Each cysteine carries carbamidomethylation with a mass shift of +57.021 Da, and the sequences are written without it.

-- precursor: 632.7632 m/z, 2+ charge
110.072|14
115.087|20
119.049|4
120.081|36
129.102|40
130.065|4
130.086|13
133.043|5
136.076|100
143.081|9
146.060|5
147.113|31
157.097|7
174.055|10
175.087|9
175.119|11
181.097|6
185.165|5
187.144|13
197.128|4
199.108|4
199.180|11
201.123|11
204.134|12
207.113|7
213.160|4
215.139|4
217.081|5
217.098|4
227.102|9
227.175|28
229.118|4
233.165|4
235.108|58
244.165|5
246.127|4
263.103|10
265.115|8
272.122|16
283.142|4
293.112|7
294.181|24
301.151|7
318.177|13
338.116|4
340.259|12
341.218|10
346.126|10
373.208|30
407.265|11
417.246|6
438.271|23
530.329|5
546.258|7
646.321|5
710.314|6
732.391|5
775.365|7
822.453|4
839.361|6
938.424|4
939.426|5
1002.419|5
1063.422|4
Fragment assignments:
  147.113 y1
  373.208 y3
  710.314 y5
  839.361 y6
  1002.419 y7
  263.103 b2
  129.102 y1-18
  130.086 y1-17
  546.258 y4-17
  646.321 y5-64
  775.365 y6-64
  938.424 y7-64
  235.108 a2
  120.081 immonium F
  136.076 immonium Y
Candidate: DFYEM(ox)W(kyn)PEK - 0.90
Modified residues: oxidation on M5 and oxidation to kynurenine on W6
Molecular formula: C58H77N11O19S
Calculated monoisotopic mass: 1263.5118 Da
Precursor error: +0.0 ppm
Explained intensity: 46%
Stretches of unproven order: D1-F2, M5-W6, P7-E8

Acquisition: The study's record names Spodoptera frugiperda and Trichoplusia ni. The sample: strain: Sf21; material: cells; extract: tryptic peptides, high pH reversed-phase prefractionated; method: MaxQuant Andromeda peak list, HCD FTMS. Digestion of the proteins employed trypsin. Multiply charged fragments may be listed at their singly charged m/z, since the data were charge-deconvoluted.